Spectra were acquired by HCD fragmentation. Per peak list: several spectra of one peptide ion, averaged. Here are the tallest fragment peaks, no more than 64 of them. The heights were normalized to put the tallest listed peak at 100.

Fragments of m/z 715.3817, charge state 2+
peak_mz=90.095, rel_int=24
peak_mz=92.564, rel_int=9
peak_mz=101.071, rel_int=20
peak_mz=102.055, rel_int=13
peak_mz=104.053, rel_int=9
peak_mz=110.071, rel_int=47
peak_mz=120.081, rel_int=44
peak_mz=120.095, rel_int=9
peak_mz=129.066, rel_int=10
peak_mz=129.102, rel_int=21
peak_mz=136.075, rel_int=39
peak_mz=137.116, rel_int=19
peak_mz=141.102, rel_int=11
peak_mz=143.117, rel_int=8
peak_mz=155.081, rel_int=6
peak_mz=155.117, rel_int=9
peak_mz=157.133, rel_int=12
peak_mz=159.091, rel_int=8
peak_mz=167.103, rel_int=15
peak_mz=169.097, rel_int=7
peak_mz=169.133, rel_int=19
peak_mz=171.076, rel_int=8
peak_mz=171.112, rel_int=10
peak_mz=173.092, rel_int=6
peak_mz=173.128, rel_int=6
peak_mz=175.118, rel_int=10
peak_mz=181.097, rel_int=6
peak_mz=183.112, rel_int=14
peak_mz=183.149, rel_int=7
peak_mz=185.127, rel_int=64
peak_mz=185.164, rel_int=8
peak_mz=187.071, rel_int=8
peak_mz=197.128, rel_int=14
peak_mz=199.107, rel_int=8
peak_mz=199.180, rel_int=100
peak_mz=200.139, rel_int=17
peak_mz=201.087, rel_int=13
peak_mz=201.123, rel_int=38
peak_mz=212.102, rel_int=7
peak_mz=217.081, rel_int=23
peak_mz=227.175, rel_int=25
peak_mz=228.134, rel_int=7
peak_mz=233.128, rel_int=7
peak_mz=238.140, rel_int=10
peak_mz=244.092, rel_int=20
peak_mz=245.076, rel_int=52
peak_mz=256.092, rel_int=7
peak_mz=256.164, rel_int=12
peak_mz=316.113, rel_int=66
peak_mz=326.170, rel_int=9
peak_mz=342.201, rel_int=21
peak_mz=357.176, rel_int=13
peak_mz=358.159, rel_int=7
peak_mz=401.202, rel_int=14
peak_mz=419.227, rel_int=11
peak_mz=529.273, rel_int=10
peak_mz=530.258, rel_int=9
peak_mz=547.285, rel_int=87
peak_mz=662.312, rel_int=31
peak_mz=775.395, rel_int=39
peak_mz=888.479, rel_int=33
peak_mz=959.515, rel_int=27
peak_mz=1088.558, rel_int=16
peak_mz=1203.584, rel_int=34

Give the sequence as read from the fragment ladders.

The uncharged mass of the precursor at m/z 715.3817 (2+) is 1428.749 Da.

y ladder (C-terminus first), start = water + proton (19.018):
y1 185.127: +166.109 = R(+10.01)
y2 256.164: +71.037 = A
y3 419.227: +163.063 = Y
y4 547.285: +128.058 = Q
y5 662.312: +115.027 = D
y6 775.395: +113.083 = L/I
y7 888.479: +113.084 = L/I
y8 959.515: +71.036 = A
y9 1088.558: +129.043 = E
y10 1203.584: +115.026 = D
What is left from the last y ion to MH+: 226.17 = a mass that would fit L/I + L/I

Here is the b series, read from the N-terminus and starting from a proton (1.007):
b2 227.175: +226.168 = a mass that would fit L/I + L/I
b3 342.201: +115.026 = D

Partial sequence: [gap 226.168]DEALLDQYAR[Label:13C(6)15N(4)]. L stands for leucine or isoleucine, which have the same mass.

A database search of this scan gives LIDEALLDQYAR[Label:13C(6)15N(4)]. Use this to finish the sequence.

The gap of 226.168 is LI, calculated 226.168.
The peptide's calculated mass is 1428.749 Da.

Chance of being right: 0.99
Interpreted peaks: y1 = 185.13 | y2 = 256.16 | y3 = 419.23 | y4 = 547.29 | y5 = 662.31 | y6 = 775.40 | y7 = 888.48 | y8 = 959.52 | y9 = 1088.56 | y10 = 1203.58 | b2 = 227.18 | b3 = 342.20 | y4-H2O = 529.27 | y4-NH3 = 530.26 | a2 = 199.18 | int EA-CO = 173.09 | int EA = 201.09 | int DE-CO = 217.08 | int DQ = 244.09 | int DE = 245.08 | int DEA = 316.11 | int LDQ = 357.18 | int IDE = 358.16 | Imm-Q = 101.07 | Imm-E = 102.06 | Imm-Y = 136.08